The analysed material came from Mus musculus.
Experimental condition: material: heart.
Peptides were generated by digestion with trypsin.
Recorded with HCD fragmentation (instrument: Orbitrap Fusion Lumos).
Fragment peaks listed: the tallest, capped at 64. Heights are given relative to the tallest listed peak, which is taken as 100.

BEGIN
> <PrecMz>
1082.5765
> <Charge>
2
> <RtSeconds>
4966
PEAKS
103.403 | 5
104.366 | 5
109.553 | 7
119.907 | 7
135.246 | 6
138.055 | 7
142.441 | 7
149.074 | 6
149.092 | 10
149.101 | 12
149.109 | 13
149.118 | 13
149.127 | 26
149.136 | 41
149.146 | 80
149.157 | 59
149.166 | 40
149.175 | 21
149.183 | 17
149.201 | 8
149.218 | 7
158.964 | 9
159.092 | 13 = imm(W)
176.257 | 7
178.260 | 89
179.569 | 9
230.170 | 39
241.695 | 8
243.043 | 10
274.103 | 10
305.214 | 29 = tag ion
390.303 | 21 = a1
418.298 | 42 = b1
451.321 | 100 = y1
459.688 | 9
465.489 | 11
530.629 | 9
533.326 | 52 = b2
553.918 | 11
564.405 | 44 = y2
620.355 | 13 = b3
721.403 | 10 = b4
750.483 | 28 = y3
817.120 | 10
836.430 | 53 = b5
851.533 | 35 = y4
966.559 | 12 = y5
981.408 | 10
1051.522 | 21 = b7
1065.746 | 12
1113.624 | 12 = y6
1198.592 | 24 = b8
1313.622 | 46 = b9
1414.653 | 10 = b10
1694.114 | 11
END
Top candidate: (+304.21)-LDSTDTNFDTWIK(+304.21) - very high, 99%
Error: +1.8 ppm
Intensity explained: 46%
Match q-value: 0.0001
Protein: Protein SGT1 homolog (Sugt1, Q9CX34)
Residues: 108-120
Observed mass: 2163.138 Da